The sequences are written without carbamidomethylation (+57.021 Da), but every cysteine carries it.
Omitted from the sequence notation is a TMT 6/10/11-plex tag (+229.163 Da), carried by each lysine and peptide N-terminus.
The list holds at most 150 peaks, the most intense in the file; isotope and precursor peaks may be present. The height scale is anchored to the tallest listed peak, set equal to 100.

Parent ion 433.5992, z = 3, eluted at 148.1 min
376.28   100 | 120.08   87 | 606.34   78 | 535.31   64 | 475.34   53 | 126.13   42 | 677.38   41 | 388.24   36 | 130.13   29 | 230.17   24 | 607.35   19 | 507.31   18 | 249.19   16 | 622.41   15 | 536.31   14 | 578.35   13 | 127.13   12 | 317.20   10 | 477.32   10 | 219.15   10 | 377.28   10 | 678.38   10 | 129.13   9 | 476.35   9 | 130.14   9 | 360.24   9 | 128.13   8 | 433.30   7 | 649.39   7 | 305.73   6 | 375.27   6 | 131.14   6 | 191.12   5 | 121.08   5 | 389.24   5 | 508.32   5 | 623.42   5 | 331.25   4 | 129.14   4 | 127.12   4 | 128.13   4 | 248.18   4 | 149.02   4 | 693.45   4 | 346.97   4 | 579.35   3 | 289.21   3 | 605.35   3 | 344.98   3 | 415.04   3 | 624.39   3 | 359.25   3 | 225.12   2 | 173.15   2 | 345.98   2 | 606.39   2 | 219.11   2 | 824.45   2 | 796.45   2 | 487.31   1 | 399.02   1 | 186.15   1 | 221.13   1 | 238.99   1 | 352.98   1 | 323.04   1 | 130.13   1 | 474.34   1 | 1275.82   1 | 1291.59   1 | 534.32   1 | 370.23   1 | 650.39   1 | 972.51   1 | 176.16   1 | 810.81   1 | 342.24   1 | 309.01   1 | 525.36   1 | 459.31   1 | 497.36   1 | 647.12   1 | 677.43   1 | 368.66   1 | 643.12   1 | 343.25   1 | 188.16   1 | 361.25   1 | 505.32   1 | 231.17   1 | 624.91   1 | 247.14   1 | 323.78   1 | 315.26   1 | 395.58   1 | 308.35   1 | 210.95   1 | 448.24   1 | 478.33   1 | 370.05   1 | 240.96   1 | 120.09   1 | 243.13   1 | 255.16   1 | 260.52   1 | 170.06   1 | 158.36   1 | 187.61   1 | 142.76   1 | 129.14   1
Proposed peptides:
1. SAFAAFVK - 99%
PTMs: only the fixed ones
Explained intensity: 87%
Cleavages seen: 7 of 7
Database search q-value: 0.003
Source protein: Complement C3 (C3, P01024)
Precursor neutral mass: 1297.776 Da
Peptide ends: one end was not made by the enzyme
Matched peaks: 120.08 -> Imm-F; 121.08 -> Imm-F 13C; 126.13 -> tag reporter; 127.12 -> tag reporter; 127.13 -> tag reporter; 128.13 -> tag reporter; 128.13 -> tag reporter; 129.13 -> tag reporter; 129.14 -> tag reporter; 129.14 -> tag reporter; 130.13 -> tag reporter; 130.13 -> tag reporter; 130.14 -> tag reporter; 131.14 -> tag reporter; 191.12 -> internal AF-CO; 219.11 -> internal AF; 219.15 -> internal FV-CO; 230.17 -> tag ion; 231.17 -> tag ion 13C; 247.14 -> internal FV; 289.21 -> a1; 317.20 -> b1; 359.25 -> y1-NH3; 360.24 -> a2; 361.25 -> a2 13C; 370.23 -> b2-H2O; 376.28 -> y1; 377.28 -> y1 13C; 388.24 -> b2; 389.24 -> b2 13C; 475.34 -> y2; 476.35 -> y2 13C; 507.31 -> a3; 508.32 -> a3 13C; 535.31 -> b3; 536.31 -> b3 13C; 578.35 -> a4; 579.35 -> a4 13C; 606.34 -> b4; 607.35 -> b4 13C; 622.41 -> y3; 623.42 -> y3 13C; 649.39 -> a5; 650.39 -> a5 13C; 677.38 -> b5; 678.38 -> b5 13C; 693.45 -> y4; 796.45 -> a6; 824.45 -> b6

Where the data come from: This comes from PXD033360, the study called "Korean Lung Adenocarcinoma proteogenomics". Organism of origin: Homo sapiens. Sample details: material: lung tissue; clinical group: never-smoker lung adenocarcinoma without EGFR or ALK alteration; extract: tryptic peptides, high-pH reversed-phase fraction, global proteome; fraction: 3. Digestion was done with trypsin. Precursors were fragmented using HCD; instrument: Q Exactive.